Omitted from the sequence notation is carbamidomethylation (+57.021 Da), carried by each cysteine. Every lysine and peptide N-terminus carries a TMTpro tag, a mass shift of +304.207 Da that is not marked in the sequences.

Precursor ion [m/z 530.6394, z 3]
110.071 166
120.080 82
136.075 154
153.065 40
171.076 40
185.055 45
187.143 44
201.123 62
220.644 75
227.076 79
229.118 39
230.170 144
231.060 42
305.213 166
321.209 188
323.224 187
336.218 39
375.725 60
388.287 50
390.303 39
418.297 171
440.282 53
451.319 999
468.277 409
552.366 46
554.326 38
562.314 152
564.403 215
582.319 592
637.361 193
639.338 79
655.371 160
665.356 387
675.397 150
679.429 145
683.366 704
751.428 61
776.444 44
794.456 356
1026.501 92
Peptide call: YNTIDDLK
Posterior probability: 0.99
Could also be: nothing close
Mass error: +0.4 ppm
Intensity explained: 69%
Backbone bonds with an ion: 7 of 7
Measured neutral mass: 1588.896 Da
Termini: one end was not made by the enzyme
What each peak is:
451.319	y1
683.366	b3
582.319	b2
468.277	b1
665.356	b3-H2O
794.456	y4
564.403	y2
305.213	tag ion
655.371	a3
136.075	imm(Y)
679.429	y3
1026.501	b6
201.123	int(ID-CO)
440.282	a1
776.444	y4-H2O
231.060	int(DD)
229.118	int(ID)
554.326	a2

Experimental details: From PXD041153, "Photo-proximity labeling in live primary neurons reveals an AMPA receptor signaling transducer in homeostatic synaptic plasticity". Sample from Rattus norvegicus. Cleavage enzyme: trypsin. The instrument in this experiment was Orbitrap Exploris 480. The software merged each recognised isotope cluster into one peak at charge 1.